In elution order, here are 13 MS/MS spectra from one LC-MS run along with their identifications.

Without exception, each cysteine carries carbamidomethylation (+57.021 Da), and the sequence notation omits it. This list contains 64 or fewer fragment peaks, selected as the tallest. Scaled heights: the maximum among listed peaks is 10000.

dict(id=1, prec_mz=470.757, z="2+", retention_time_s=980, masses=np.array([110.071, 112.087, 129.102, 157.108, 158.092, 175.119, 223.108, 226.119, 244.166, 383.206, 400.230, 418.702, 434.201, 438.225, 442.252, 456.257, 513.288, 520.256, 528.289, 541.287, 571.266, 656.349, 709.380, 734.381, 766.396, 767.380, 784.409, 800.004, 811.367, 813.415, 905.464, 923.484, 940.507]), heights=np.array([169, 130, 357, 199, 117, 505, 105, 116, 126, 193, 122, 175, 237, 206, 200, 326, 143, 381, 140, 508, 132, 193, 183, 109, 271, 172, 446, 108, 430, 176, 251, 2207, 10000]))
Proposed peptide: RQQGAPAGR
Match probability: 0.90
Bond coverage: 6 of 8
Interpreted peaks:
  175.12 y1
  400.23 y4
  528.29 y6
  656.35 y7
  784.41 y8
  541.29 b5
  709.38 b7
  766.40 b8
  157.11 y1-H2O
  158.09 y1-NH3
  383.21 y4-NH3
  767.38 y8-NH3
  513.29 a5
  940.51 precursor
  112.09 imm(R-NH3)

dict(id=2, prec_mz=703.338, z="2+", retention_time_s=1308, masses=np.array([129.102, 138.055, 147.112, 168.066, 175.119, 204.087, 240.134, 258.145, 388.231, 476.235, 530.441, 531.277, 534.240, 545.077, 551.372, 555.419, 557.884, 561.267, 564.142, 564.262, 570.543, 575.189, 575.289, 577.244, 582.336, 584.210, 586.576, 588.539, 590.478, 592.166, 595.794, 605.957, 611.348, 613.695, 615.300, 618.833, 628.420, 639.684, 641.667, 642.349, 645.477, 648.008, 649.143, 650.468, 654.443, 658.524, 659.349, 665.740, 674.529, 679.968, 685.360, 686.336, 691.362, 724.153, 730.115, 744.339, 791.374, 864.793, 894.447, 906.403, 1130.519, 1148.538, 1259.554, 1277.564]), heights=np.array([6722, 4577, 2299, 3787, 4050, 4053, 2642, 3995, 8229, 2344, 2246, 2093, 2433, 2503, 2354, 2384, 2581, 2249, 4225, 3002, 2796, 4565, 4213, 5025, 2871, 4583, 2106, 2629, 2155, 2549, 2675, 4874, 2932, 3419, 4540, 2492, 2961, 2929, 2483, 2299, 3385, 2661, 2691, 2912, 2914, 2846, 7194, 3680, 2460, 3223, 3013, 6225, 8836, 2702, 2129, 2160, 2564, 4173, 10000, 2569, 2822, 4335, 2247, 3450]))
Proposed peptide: KEELDKEEEEK
Match probability: 0.99
Bond coverage: 7 of 10
Interpreted peaks:
  147.11 y1
  534.24 y4
  791.37 y6
  906.40 y7
  1148.54 y9
  1277.56 y10
  258.15 b2
  615.30 b5
  1130.52 b9
  1259.55 b10
  129.10 y1-H2O
  240.13 b2-H2O

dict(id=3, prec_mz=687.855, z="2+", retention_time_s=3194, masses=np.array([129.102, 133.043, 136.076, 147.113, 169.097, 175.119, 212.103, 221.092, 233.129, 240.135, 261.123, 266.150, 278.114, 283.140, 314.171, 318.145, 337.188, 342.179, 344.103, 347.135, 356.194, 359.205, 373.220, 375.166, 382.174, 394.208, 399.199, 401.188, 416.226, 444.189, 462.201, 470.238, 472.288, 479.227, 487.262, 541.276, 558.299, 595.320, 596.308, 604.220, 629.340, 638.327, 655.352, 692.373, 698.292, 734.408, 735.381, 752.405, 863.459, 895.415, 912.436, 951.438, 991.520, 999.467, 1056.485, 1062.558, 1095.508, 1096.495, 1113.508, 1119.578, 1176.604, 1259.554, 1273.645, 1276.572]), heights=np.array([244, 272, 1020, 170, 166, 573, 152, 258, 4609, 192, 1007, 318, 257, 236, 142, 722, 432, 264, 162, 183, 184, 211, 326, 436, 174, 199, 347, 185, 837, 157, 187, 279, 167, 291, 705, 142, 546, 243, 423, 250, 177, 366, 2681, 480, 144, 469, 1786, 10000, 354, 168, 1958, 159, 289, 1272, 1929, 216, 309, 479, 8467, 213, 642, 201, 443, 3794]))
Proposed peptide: TPGGAQEYVVPTR
Match probability: 0.90
Bond coverage: 9 of 12
Interpreted peaks:
  175.12 y1
  373.22 y3
  472.29 y4
  863.46 y7
  991.52 y8
  1062.56 y9
  1119.58 y10
  1176.60 y11
  1273.65 y12
  356.19 y3-NH3
  487.26 y8-H2O^2
  136.08 imm(Y)

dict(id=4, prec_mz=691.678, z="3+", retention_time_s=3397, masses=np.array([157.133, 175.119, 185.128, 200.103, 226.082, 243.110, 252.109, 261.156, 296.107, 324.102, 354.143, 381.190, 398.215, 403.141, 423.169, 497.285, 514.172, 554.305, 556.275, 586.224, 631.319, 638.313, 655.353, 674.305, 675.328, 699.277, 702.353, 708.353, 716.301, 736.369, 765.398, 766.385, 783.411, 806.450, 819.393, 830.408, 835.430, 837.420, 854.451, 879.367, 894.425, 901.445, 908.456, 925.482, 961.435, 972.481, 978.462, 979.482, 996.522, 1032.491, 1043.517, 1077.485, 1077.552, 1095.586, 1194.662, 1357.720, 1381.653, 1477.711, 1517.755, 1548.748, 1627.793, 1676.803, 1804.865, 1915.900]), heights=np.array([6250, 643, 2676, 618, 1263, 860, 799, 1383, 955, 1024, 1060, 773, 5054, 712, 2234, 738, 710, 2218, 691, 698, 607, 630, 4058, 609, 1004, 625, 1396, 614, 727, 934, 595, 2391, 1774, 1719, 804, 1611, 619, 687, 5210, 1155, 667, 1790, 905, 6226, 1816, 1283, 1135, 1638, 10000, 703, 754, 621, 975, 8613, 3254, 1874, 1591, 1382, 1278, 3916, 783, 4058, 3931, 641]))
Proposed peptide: AIENQCYVVAAAQTGVHNK
Match probability: 0.99
Bond coverage: 14 of 18
Interpreted peaks:
  261.16 y2
  398.22 y3
  497.29 y4
  554.31 y5
  655.35 y6
  783.41 y7
  854.45 y8
  925.48 y9
  996.52 y10
  1095.59 y11
  1194.66 y12
  1357.72 y13
  1517.76 y14
  185.13 b2
  556.28 b5
  716.30 b6
  879.37 b7
  381.19 y3-NH3
  765.40 y7-H2O
  766.39 y7-NH3
  837.42 y8-NH3
  908.46 y9-NH3
  1627.79 y15-H2O
  699.28 b6-NH3
  157.13 a2
  200.10 internal-AQ
  243.11 internal-NQ
  252.11 internal-HN
  296.11 internal-CY-CO
  324.10 internal-CY
  403.14 internal-NQC
  423.17 internal-CYV

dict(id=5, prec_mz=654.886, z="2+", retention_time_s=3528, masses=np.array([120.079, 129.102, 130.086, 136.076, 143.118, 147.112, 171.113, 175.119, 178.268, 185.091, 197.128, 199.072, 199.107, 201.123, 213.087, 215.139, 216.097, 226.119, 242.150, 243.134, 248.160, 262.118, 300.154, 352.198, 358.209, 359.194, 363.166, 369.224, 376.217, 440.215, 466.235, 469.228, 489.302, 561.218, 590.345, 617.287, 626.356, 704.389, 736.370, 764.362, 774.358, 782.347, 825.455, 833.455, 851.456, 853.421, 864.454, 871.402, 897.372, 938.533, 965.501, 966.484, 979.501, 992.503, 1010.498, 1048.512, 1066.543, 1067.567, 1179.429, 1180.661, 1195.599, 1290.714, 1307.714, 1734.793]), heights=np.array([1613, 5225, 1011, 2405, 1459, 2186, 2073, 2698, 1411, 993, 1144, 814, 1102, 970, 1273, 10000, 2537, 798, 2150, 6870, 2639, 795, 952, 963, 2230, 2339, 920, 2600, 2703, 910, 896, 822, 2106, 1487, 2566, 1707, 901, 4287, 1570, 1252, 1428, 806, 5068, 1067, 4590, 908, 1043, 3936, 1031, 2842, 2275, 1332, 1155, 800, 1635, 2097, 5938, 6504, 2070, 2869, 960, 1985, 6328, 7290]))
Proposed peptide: KLEISQLQPPR
Match probability: 0.99
Bond coverage: 6 of 10
Interpreted peaks:
  175.12 y1
  369.22 y3
  825.46 y7
  938.53 y8
  1067.57 y9
  1180.66 y10
  352.20 y3-NH3
Likely co-fragmented peptide: LETNFNTLQTK/2 at m/z 654.84, with y1 147.11, b2 243.13, y2 248.16, y3 376.22, y4 489.30, y5 590.35, y6 704.39, y7 851.46, y8 965.50, y9 1066.54

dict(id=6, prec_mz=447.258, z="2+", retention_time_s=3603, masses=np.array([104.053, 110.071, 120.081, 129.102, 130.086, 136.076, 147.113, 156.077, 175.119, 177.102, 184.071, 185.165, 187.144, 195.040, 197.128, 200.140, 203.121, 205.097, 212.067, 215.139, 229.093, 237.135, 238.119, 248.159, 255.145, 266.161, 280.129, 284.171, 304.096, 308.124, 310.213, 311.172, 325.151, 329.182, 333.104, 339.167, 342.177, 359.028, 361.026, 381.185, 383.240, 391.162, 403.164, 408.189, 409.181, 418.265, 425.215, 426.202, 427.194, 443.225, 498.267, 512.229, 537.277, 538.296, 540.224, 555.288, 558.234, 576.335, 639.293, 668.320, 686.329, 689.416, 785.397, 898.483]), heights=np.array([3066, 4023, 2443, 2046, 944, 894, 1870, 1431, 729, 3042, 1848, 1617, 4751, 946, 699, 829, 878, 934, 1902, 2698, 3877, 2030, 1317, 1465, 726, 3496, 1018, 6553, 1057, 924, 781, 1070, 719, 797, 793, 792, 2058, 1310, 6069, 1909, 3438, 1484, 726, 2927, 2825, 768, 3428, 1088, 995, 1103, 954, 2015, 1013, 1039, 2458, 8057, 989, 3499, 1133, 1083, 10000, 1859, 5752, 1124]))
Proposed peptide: GFISAGLTK
Match probability: 0.90
Bond coverage: 5 of 8
Interpreted peaks:
  147.11 y1
  248.16 y2
  418.27 y4
  576.34 y6
  689.42 y7
  205.10 b2
  129.10 y1-H2O
  130.09 y1-NH3
  177.10 a2
  120.08 imm(F)
Likely co-fragmented peptide: NNLTIVMGDVHK/3 at m/z 447.57, with b2 229.09, y2 284.17, b3 342.18, y3 383.24, b4 443.23, y4 498.27, y5 555.29, y6 686.33, y7 785.40, y8 898.48

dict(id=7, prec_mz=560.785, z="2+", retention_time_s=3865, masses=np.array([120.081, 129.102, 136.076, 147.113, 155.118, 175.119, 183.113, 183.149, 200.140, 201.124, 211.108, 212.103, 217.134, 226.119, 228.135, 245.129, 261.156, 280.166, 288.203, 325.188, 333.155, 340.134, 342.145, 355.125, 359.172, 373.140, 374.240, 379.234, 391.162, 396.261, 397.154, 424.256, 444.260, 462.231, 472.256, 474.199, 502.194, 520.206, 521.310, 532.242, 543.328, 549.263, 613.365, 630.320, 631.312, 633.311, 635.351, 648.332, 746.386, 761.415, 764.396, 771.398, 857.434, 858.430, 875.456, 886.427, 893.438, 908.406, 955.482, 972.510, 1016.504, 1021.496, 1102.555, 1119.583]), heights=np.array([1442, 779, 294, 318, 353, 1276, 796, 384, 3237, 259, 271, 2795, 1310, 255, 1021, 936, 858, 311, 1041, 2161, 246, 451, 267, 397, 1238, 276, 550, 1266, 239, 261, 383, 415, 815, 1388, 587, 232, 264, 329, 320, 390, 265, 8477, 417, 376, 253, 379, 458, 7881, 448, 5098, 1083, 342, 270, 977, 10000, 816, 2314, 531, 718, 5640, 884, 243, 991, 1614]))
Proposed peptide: NLEENFLNK
Match probability: 0.99
Bond coverage: 7 of 8
Interpreted peaks:
  147.11 y1
  261.16 y2
  374.24 y3
  521.31 y4
  635.35 y5
  764.40 y6
  893.44 y7
  228.14 b2
  129.10 y1-H2O
  746.39 y6-H2O
  211.11 b2-NH3
  200.14 a2
  120.08 imm(F)
Likely co-fragmented peptide: FPNLVSGTER/2 at m/z 560.29, with y1 175.12, b2 245.13, b3 359.17, y4 462.23, b4 472.26, y5 549.26, y6 648.33, y7 761.42, y8 875.46, y9 972.51

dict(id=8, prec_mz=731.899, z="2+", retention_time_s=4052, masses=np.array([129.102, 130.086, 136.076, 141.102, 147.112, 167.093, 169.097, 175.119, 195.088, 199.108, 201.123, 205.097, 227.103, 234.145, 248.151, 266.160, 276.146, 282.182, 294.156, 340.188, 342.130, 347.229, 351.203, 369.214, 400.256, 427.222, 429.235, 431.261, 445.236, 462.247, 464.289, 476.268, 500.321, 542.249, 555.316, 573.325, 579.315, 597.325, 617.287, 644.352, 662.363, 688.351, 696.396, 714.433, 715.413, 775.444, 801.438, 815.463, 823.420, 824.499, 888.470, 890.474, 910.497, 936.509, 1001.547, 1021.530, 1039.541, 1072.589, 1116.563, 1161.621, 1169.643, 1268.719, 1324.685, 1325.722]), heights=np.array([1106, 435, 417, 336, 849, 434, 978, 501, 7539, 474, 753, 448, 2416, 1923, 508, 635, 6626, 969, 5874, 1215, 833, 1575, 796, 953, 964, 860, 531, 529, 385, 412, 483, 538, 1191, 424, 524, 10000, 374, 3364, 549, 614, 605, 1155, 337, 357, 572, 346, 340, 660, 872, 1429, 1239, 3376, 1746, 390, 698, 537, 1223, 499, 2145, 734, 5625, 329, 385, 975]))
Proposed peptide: HGVPALSIDPEISK
Match probability: 0.99
Bond coverage: 13 of 13
Interpreted peaks:
  147.11 y1
  234.15 y2
  347.23 y3
  476.27 y4
  573.33 y5
  688.35 y6
  801.44 y7
  888.47 y8
  1001.55 y9
  1072.59 y10
  1169.64 y11
  1268.72 y12
  1325.72 y13
  195.09 b2
  294.16 b3
  462.25 b5
  662.36 b7
  775.44 b8
  890.47 b9
  1116.56 b11
  129.10 y1-H2O
  130.09 y1-NH3
  555.32 y5-H2O
  276.15 b3-H2O
  644.35 b7-H2O
  167.09 a2
  266.16 a3
  141.10 internal-PA-CO
  169.10 internal-PA
  199.11 internal-PE-CO
  201.12 internal-LS
  227.10 internal-PE
  282.18 internal-PAL
  340.19 internal-PEI
  342.13 internal-DPE
  369.21 internal-PALS
  427.22 internal-PEIS
  429.24 internal-LSID
  597.33 internal-PALSID

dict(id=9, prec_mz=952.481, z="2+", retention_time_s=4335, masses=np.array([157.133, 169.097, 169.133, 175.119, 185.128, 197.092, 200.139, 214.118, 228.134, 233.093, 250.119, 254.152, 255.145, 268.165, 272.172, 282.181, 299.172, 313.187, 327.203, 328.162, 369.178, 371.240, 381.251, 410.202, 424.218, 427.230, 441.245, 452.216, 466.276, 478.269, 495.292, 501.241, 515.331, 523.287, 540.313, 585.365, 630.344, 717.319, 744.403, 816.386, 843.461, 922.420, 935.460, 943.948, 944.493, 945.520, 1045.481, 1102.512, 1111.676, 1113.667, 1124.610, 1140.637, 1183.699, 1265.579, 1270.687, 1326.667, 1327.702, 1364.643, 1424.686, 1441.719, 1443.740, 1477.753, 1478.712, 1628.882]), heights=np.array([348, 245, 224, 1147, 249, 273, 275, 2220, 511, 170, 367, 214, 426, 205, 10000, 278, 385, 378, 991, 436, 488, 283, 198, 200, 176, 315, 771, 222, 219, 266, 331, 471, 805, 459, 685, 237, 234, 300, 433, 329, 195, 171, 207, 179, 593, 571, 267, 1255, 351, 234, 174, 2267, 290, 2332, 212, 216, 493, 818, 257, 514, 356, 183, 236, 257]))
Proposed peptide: VNVNLVYGTQVTDNDPR
Match probability: 0.99
Bond coverage: 12 of 16
Interpreted peaks:
  175.12 y1
  272.17 y2
  501.24 y4
  717.32 y6
  816.39 y7
  1045.48 y9
  1102.51 y10
  1265.58 y11
  1364.64 y12
  214.12 b2
  313.19 b3
  427.23 b4
  540.31 b5
  255.15 y2-NH3
  197.09 b2-NH3
  410.20 b4-NH3
  523.29 b5-NH3
  1270.69 b12-H2O
  200.14 internal-NL-CO
  228.13 internal-NL
  327.20 internal-VNL
  328.16 internal-NVN
  441.25 internal-NVNL
Likely co-fragmented peptide: AINYDGEPVTVNDQVIR/2 at m/z 951.98, with b2 185.13, b3 299.17, y4 515.33, y6 744.40, y10 1140.64, y13 1441.72

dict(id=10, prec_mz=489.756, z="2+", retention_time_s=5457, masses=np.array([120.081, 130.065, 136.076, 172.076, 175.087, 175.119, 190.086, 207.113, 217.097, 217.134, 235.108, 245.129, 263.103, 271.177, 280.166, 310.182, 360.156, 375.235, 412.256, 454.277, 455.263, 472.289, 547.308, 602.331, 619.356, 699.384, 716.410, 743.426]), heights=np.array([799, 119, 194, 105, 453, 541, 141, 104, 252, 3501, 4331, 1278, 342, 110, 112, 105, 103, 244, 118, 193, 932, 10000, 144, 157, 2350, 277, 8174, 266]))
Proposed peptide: DFPFPSIR
Match probability: 0.99
Bond coverage: 5 of 7
Interpreted peaks:
  175.12 y1
  375.24 y3
  472.29 y4
  619.36 y5
  310.18 y5^2
  716.41 y6
  263.10 b2
  360.16 b3
  271.18 y2-NH3
  454.28 y4-H2O
  455.26 y4-NH3
  602.33 y5-NH3
  699.38 y6-NH3
  235.11 a2
  217.13 internal-FP-CO
  245.13 internal-FP
  120.08 imm(F)

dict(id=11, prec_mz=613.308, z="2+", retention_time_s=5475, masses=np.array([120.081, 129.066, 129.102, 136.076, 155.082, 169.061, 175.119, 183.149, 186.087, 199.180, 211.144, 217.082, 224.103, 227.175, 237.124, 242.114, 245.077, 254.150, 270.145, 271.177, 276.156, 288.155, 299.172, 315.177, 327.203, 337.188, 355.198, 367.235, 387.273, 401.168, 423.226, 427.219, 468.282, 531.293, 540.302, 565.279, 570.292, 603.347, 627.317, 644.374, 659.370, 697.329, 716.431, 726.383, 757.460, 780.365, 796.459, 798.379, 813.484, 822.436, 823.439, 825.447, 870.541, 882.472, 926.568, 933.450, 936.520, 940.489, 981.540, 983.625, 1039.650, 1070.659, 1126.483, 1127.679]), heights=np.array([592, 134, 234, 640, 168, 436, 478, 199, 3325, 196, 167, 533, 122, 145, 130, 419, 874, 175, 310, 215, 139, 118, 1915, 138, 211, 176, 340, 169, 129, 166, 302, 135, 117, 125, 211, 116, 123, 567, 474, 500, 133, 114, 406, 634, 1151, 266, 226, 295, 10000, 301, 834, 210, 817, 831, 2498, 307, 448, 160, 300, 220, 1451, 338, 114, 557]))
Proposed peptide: DEVGVVGFFEK
Match probability: 0.90
Bond coverage: 8 of 10
Interpreted peaks:
  276.16 y2
  423.23 y3
  570.29 y4
  627.32 y5
  726.38 y6
  825.45 y7
  882.47 y8
  981.54 y9
  245.08 b2
  401.17 b4
  129.10 y1-H2O
  217.08 a2
  120.08 imm(F)
Likely co-fragmented peptide: GQILPLSELVR/2 at m/z 612.87, with y1 175.12, b2 186.09, b3 299.17, y3 387.27, y5 603.35, y6 716.43, y7 813.48, y8 926.57, y9 1039.65

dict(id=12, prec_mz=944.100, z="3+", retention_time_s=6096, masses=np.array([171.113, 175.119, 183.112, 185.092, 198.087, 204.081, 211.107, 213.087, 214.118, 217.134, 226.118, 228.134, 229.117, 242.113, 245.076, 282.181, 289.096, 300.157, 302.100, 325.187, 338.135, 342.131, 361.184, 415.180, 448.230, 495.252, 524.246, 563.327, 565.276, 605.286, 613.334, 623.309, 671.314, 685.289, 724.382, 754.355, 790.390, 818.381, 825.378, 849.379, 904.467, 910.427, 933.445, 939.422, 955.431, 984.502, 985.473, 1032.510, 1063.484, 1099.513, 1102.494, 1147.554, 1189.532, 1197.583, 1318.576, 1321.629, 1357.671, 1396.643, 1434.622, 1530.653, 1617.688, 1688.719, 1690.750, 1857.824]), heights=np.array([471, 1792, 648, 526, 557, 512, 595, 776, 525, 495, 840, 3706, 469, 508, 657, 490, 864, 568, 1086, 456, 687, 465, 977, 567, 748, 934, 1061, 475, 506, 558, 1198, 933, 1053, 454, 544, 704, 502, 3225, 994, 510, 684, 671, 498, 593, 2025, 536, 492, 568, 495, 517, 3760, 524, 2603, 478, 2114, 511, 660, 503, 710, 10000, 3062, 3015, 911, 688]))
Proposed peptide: LNVGCALDEGIASPDESFHFFYGER
Match probability: 0.99
Bond coverage: 13 of 24
Interpreted peaks:
  175.12 y1
  361.18 y3
  524.25 y4
  671.31 y5
  818.38 y6
  955.43 y7
  1102.49 y8
  1189.53 y9
  1318.58 y10
  1530.65 y12
  1617.69 y13
  1688.72 y14
  228.13 b2
  211.11 b2-NH3
  825.38 b8-H2O
  1857.82 b18-H2O
  171.11 internal-GI
  185.09 internal-SP
  213.09 internal-PD
  214.12 internal-NV
  229.12 internal-LD
  245.08 internal-DE
  289.10 internal-GCA
  415.18 internal-LDEG

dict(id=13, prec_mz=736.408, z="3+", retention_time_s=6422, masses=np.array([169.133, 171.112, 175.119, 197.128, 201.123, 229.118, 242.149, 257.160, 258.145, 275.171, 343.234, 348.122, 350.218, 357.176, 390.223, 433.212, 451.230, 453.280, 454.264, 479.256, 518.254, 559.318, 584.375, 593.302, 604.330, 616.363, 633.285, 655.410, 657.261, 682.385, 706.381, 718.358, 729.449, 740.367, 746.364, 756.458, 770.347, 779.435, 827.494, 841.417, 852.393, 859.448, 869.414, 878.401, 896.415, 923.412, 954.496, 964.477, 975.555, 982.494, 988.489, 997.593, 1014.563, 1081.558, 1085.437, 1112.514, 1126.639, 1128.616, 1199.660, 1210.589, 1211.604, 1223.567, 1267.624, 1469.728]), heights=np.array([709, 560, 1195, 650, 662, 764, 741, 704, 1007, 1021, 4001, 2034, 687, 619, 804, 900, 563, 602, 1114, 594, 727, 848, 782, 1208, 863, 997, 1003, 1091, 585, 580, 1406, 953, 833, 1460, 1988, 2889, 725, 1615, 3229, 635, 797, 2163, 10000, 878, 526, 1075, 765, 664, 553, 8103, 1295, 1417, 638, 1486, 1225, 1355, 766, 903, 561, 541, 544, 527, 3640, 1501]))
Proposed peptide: VLHENFEIVEGIATAIQPVK
Match probability: 0.99
Bond coverage: 14 of 19
Interpreted peaks:
  343.23 y3
  584.38 y5
  655.41 y6
  756.46 y7
  827.49 y8
  997.59 y10
  1126.64 y11
  350.22 b3
  479.26 b4
  593.30 b5
  740.37 b6
  869.41 b7
  982.49 b8
  1081.56 b9
  1210.59 b10
  1267.62 b11
  453.28 y4-H2O
  454.26 y4-NH3
  852.39 b7-NH3
  964.48 b8-H2O
  841.42 a7
  954.50 a8
  169.13 internal-PV-CO
  171.11 internal-GI
  197.13 internal-PV
  201.12 internal-VE-CO
  229.12 internal-VE
  242.15 internal-IQ

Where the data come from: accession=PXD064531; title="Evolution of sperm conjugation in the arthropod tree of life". The sample: organism: Cuerna striata; material: spermatostyles (pooled from several males); extract: SDS-PAGE gel slice, in-gel tryptic digest; fraction: gel slice 2. Proteolysis was carried out with trypsin. Acquired on Orbitrap Fusion Lumos.